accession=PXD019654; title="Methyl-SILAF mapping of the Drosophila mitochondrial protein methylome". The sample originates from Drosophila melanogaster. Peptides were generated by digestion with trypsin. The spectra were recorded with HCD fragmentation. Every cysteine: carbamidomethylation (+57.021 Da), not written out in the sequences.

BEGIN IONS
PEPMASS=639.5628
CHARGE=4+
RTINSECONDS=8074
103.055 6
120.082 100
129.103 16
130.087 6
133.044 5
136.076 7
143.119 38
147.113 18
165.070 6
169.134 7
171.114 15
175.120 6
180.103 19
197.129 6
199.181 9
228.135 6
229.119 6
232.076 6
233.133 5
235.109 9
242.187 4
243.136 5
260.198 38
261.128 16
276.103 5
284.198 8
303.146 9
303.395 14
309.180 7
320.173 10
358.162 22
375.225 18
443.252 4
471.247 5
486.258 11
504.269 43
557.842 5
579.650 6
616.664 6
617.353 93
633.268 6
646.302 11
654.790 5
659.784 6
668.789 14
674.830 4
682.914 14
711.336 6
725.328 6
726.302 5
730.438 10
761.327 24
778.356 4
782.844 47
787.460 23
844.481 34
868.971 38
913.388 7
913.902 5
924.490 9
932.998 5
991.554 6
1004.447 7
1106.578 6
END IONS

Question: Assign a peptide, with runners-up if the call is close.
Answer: YRYYDKDTCALDFGGLIEDLK, probability 0.99

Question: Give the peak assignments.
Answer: 147.11 (y1) | 260.20 (y2) | 375.23 (y3) | 504.27 (y4) | 617.35 (y5) | 309.18 (y5++) | 730.44 (y6) | 787.46 (y7) | 844.48 (y8) | 991.55 (y9) | 1106.58 (y10) | 320.17 (b2) | 646.30 (b4) | 761.33 (b5) | 1004.45 (b7) | 633.27 (b9++) | 668.79 (b10++) | 725.33 (b11++) | 782.84 (b12++) | 129.10 (y1-H2O) | 130.09 (y1-NH3) | 242.19 (y2-H2O) | 486.26 (y4-H2O) | 303.15 (b2-NH3) | 659.78 (b10-H2O++) | 143.12 (internal GL-CO) | 171.11 (internal GL) | 228.14 (internal GGL) | 229.12 (internal LD) | 232.08 (internal CA) | 243.14 (internal IE) | 284.20 (internal GLI) | 358.16 (internal IED) | 471.25 (internal LIED) | 120.08 (Imm-F) | 133.04 (Imm-C(cam)) | 136.08 (Imm-Y)

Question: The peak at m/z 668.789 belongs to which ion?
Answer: m/z 668.789 is identified as b10++, representing the first 10 residues (YRYYDKDTCA), charge 2+.